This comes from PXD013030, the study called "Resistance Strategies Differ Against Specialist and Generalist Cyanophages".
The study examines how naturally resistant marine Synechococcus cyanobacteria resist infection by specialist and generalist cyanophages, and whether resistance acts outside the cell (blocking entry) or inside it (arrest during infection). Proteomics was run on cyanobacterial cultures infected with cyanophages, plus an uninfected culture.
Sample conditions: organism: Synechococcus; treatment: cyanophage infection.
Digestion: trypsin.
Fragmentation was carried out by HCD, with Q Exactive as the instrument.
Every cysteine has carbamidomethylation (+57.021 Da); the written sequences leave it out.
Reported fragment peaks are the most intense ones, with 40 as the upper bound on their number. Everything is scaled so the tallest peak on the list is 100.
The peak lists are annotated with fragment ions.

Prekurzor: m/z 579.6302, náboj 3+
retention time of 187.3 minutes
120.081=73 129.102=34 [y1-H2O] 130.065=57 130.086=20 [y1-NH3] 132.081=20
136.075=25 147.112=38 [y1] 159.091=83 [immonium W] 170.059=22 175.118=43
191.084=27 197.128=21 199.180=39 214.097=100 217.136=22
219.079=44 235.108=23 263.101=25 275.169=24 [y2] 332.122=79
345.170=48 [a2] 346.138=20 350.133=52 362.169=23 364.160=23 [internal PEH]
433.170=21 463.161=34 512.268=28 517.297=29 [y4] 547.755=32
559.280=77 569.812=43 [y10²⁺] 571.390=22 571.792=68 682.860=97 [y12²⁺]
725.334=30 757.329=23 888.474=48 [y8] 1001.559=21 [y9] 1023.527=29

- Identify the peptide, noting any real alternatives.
  WWPEHIANSVLEQK (almost certain)